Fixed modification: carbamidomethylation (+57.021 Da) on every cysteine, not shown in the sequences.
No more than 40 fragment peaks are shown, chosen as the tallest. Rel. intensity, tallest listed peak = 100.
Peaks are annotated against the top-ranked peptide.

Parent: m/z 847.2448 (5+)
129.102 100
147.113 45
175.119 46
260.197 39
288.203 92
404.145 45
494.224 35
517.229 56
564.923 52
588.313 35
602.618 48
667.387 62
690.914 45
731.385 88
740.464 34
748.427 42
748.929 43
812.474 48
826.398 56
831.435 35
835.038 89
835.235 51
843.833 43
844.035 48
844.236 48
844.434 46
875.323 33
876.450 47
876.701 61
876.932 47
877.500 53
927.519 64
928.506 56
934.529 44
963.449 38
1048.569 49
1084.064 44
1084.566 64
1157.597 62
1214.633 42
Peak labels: 175.119: y1 +R | 288.203: y2 +L | 690.914: y11++ | 748.427: y12++ +D | 812.474: y13++ +K | 927.519: y15++ +TE | 1048.569: y17++ +NQ | 731.385: b6 | 564.923: b14+++ | 602.618: b15+++ +L | 667.387: b6-CH4SO | 843.833: precursor-NH3^5 | 748.929: y12++ isotope | 844.035: precursor-NH3^5 isotope | 844.236: precursor-NH3^5 2nd isotope | 844.434: precursor-NH3^5 3rd isotope
Possible sequences: {"RAIM(ox)KDPDDHTVCHLLFANQTEKDILLRPELEELR": "90%"}
Mods: oxidation on M4
Theoretical neutral mass: 4231.1518 Da
Mass error: +8.5 ppm
Neutral mass: 4231.188 Da
Residues the ladder does not order: R1-D6, P7-H14, L16-A18, N19-Q20, T21-E22, I25-E33

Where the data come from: The sample was prepared from Homo sapiens. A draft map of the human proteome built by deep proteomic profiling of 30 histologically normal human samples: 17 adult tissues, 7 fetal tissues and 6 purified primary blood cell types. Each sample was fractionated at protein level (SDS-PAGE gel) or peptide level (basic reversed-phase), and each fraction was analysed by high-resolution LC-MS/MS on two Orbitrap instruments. Experimental condition: clinical group: histologically normal; time: fetal; material: liver; extract: basic reversed-phase peptide fractionation; method: basic reversed-phase fractionation, LTQ Orbitrap Elite; fraction: 32. How were the ions fragmented? By HCD.